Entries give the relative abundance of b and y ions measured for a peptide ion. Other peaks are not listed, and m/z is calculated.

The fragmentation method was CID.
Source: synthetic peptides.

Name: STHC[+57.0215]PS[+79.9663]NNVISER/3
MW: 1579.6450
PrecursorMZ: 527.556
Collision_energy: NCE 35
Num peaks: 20
175.119 1 y1
252.642 3 y4^2
304.162 2 y2
359.198 3 y6^2
375.617 1 b6^2
391.194 23 y3
416.220 2 y7^2
432.639 7 b7^2
486.177 1 b4
489.660 23 b8^2
499.719 3 y8^2
504.278 100 y4
539.195 46 b9^2
548.245 1 y9^2
595.737 4 b10^2
603.346 7 y5
639.253 1 b11^2
717.389 4 y6
864.271 1 b7
978.314 2 b8

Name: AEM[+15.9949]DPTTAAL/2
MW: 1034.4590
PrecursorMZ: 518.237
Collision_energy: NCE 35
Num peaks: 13
203.139 20 y2
274.176 10 y3
348.122 5 b3
375.224 12 y4
463.149 18 b4
476.271 5 y5
560.202 3 b5
573.324 18 y6
661.250 15 b6
688.351 5 y7
762.297 28 b7
833.335 65 b8
904.372 100 b9

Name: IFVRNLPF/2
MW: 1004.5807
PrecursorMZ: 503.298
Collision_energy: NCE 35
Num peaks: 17
166.086 12 y1
261.160 12 b2
263.139 81 y2
360.228 2 b3
372.232 5 b6^2
373.221 2 y6^2
376.223 3 y3
420.758 37 b7^2
446.756 4 y7^2
490.266 3 y4
516.329 1 b4
630.372 4 b5
646.367 6 y5
743.456 100 b6
745.436 32 y6
840.509 5 b7
892.504 3 y7

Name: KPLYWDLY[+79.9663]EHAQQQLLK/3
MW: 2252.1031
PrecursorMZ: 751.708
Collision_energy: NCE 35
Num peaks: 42
226.155 4 b2
251.655 1 b4^2
260.197 4 y2
315.203 2 y5^2
339.239 3 b3
344.694 2 b5^2
373.281 6 y3
379.232 2 y6^2
402.208 2 b6^2
414.751 1 y7^2
458.750 2 b7^2
483.280 10 y8^2
501.340 4 y4
502.302 6 b4
547.801 4 y9^2
580.265 2 b8^2
629.398 18 y5
644.786 10 b9^2
669.316 13 y10^2
688.382 11 b5
713.316 36 b10^2
725.858 60 y11^2
757.457 6 y6
783.372 12 y12^2
803.409 15 b6
812.863 8 b12^2
828.494 23 y7
876.411 28 y13^2
916.493 5 b7
940.922 11 b14^2
957.943 100 y14^2
965.553 9 y8
997.464 22 b15^2
1014.485 42 y15^2
1054.006 24 b16^2
1063.011 26 y16^2
1094.595 3 y9
1159.522 4 b8
1288.565 4 b9
1337.625 3 y10
1450.709 1 y11
1565.736 1 y12

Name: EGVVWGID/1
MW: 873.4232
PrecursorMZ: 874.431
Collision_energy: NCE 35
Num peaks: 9
286.140 2 b3
385.208 2 b4
490.230 36 y4
571.287 24 b5
589.298 7 y5
628.309 16 b6
688.366 4 y6
741.393 100 b7
745.388 2 y7

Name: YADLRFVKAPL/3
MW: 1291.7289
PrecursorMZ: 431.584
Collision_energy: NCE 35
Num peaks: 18
229.155 10 y2
235.108 14 b2
264.181 1 y5^2
300.192 5 y3
310.164 4 b5^2
337.715 1 y6^2
350.135 14 b3
383.698 2 b6^2
415.766 29 y7^2
472.308 71 y8^2
527.355 2 y5
529.821 100 y9^2
532.798 3 b9^2
565.340 57 y10^2
581.324 3 b10^2
619.320 3 b5
674.424 2 y6
830.525 3 y7

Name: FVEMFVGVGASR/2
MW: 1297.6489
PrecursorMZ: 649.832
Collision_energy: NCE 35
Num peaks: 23
247.144 11 b2
262.151 8 y2
333.188 16 y3
376.187 18 b3
390.210 76 y4
396.722 2 y8^2
462.242 4 y9^2
489.278 25 y5
507.227 21 b4
526.763 13 y10^2
546.299 100 y6
576.298 8 y11^2
645.368 11 y7
654.296 4 b5
753.364 51 b6
792.436 50 y8
810.385 23 b7
909.454 48 b8
923.477 28 y9
966.475 15 b9
1037.512 12 b10
1052.519 45 y10
1124.544 7 b11

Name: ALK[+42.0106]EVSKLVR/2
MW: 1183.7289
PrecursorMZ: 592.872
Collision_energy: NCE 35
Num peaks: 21
175.119 3 y1
185.128 3 b2
274.187 5 y2
355.234 25 b3
387.271 12 y3
399.740 1 b7^2
415.758 30 y7^2
456.282 1 b8^2
484.277 11 b4
500.811 100 y8^2
515.366 13 y4
557.353 18 y9^2
583.345 44 b5
602.398 34 y5
670.377 4 b6
701.467 37 y6
798.472 2 b7
830.509 62 y7
911.556 6 b8
1000.615 21 y8
1010.624 12 b9

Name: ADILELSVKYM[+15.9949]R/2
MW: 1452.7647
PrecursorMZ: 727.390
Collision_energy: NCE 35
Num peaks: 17
300.155 15 b3
413.239 10 b4
456.752 5 y7^2
485.218 35 y3
521.273 15 y8^2
542.282 25 b5
577.816 30 y9^2
613.313 40 y4
634.358 100 y10^2
655.366 15 b6
691.871 5 y11^2
712.381 30 y5
799.413 75 y6
912.497 60 y7
1041.540 45 y8
1132.625 5 b10
1154.624 10 y9

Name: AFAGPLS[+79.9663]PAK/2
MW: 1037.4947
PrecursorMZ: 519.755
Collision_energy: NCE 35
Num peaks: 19
219.113 43 b2
290.150 17 b3
298.146 2 y5^2
315.203 15 y3
346.673 5 y6^2
347.171 16 b4
375.183 3 y7^2
410.702 49 y8^2
444.224 17 b5
482.201 9 y4
484.236 16 y9^2
557.308 7 b6
595.285 5 y5
692.338 32 y6
724.307 4 b7
749.359 59 y7
820.396 100 y8
821.359 33 b8
892.396 3 b9